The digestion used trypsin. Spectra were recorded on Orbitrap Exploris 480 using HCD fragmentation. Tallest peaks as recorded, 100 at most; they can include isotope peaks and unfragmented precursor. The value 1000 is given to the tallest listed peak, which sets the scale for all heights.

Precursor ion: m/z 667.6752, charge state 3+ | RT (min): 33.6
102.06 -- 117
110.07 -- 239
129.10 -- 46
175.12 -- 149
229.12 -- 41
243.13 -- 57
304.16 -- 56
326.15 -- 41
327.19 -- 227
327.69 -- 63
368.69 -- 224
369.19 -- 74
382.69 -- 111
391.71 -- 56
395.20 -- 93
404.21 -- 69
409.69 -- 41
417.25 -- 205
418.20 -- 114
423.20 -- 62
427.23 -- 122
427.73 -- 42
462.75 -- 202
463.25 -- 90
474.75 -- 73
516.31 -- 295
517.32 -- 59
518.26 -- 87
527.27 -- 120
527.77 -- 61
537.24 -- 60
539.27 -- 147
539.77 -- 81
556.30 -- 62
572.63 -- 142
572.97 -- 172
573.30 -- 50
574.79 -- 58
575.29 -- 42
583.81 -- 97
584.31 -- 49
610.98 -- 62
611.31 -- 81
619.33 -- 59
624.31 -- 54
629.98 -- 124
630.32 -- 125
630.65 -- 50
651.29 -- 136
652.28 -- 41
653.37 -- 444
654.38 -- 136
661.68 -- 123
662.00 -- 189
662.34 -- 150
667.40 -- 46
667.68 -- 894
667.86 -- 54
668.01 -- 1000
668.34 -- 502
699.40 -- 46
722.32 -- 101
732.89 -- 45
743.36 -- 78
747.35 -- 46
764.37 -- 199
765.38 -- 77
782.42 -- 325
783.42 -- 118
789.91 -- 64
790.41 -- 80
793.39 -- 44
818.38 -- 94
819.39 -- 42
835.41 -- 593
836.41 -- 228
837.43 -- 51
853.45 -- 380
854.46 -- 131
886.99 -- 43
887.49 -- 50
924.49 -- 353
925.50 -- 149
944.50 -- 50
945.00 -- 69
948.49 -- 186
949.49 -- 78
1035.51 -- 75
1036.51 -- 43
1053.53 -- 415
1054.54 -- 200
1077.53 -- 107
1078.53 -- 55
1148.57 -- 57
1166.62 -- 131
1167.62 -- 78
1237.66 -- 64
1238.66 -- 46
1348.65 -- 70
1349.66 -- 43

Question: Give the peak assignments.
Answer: 175.12 = y1; 304.16 = y2; 417.25 = y3; 516.31 = y4; 653.37 = y5; 327.19 = y5++; 782.42 = y6; 391.71 = y6++; 853.45 = y7; 427.23 = y7++; 924.49 = y8; 462.75 = y8++; 1053.53 = y9; 527.27 = y9++; 1166.62 = y10; 583.81 = y10++; 1237.66 = y11; 619.33 = y11++; 732.89 = y13++; 789.91 = y14++; 572.63 = y15+++; 610.98 = y16+++; 629.98 = y17+++; 423.20 = b4; 537.24 = b5; 651.29 = b6; 326.15 = b6++; 764.37 = b7; 835.41 = b8; 948.49 = b9; 474.75 = b9++; 1077.53 = b10; 539.27 = b10++; 1148.57 = b11; 574.79 = b11++; 1348.65 = b13; 743.36 = b14++; 518.26 = y9-H2O++; 747.35 = b7-NH3; 818.38 = b8-NH3; 409.69 = b8-NH3++; 395.20 = a4; 661.68 = parent-H2O+++; 662.00 = parent-NH3+++; 667.68 = parent+++; 243.13 = int. IE; 102.06 = immonium E; 110.07 = immonium H; 327.69 = y5++ isotope; 427.73 = y7++ isotope; 463.25 = y8++ isotope; 517.32 = y4 isotope; 527.77 = y9++ isotope; 539.77 = b10++ isotope; 572.97 = y15+++ isotope; 573.30 = y15+++ 2nd isotope; 575.29 = b11++ isotope; 584.31 = y10++ isotope; 611.31 = y16+++ isotope; 630.32 = y17+++ isotope; 630.65 = y17+++ 2nd isotope; 652.28 = b6 isotope; 654.38 = y5 isotope; 662.34 = parent-NH3+++ isotope; 668.01 = parent+++ isotope; 668.34 = parent+++ 2nd isotope; 765.38 = b7 isotope; 783.42 = y6 isotope; 790.41 = y14++ isotope; 819.39 = b8-NH3 isotope; 836.41 = b8 isotope; 854.46 = y7 isotope; 925.50 = y8 isotope; 949.49 = b9 isotope; 1054.54 = y9 isotope; 1167.62 = y10 isotope; 1238.66 = y11 isotope; 1349.66 = b13 isotope

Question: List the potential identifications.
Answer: LGDHNNLAIEAAEHVLER
Match confidence: 0.99